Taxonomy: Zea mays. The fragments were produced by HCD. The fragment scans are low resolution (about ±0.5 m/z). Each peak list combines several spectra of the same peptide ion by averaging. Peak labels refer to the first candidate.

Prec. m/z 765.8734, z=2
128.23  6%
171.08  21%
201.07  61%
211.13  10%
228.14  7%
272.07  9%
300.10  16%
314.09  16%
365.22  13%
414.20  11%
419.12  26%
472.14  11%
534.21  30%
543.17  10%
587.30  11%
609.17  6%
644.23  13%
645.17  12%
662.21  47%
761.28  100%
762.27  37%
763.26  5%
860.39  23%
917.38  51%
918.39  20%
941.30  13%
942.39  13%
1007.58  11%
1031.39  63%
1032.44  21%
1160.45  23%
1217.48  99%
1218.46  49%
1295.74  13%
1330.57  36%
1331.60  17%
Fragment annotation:
| m/z | ion |
|---|---|
| 419.12 | y3 |
| 534.21 | y4 |
| 662.21 | y5 |
| 761.28 | y6 |
| 860.39 | y7 |
| 917.38 | y8 |
| 1031.39 | y9 |
| 1160.45 | y10 |
| 1217.48 | y11 |
| 609.17 | y11^2 |
| 1330.57 | y12 |
| 201.07 | b2 |
| 314.09 | b3 |
| 272.07 | y2-18 |
| 644.23 | y5-18 |
| 472.14 | a5 |
| 762.27 | y6 13C |
| 918.39 | y8 13C |
| 1032.44 | y9 13C |
| 1218.46 | y11 13C |
| 1331.60 | y12 13C |
Sequence: SILGENGVVQDEDR (firm)
Modified residues: none; Chemical formula: C62H103N19O26; Theoretical neutral mass: 1529.7322 Da; Intensity explained: 81%